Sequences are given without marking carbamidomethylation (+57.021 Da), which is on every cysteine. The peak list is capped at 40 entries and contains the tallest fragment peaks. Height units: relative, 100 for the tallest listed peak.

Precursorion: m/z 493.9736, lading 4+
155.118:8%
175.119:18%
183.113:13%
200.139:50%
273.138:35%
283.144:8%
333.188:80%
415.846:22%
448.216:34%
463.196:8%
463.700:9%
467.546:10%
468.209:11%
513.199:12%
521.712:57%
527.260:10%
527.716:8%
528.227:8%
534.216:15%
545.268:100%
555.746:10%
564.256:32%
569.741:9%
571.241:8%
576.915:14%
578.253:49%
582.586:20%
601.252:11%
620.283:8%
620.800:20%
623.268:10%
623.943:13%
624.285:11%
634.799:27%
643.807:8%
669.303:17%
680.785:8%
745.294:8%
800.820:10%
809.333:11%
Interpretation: NLKQEDFELLCPDGTR with a calcium ion in place of two protons (+37.947 Da); the site is not settled, 90%
Measured neutral mass: 1971.865 Da
Fragment assignments:
- 545.268: y5
- 333.188: y3
- 521.712: b8(2+)
- 200.139: a2
- 578.253: b9(2+)
- 273.138: y5(2+)
- 448.216: y4
- 634.799: b10(2+)
- 582.586: y14(3+)
- 175.119: y1
- 513.199: b8-NH3(2+)
- 809.333: y13(2+)
- 623.268: y10(2+)
- 527.260: y5-H2O
- 800.820: y13-NH3(2+)
- 569.741: b9-NH3(2+)
- 745.294: y12(2+)
- 680.785: y11(2+)
- 620.283: y15(3+)

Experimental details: The sample was prepared from Mus musculus. Washed mouse platelets stimulated with thrombin (0.5 U/ml, 5 min); releasate and pellet lysed in SDC, reduced, alkylated, trypsin-digested, StageTip cleanup; nanoLC C18 50 cm, 70 min gradient, Orbitrap DDA top-20 HCD. Experimental condition: genotype: wild type; material: platelet releasate; treatment: thrombin 0.5 U/ml; time: 5 min; sex: male. The proteins underwent trypsin digestion. Fragmentation by HCD; spectra measured on Q Exactive HF.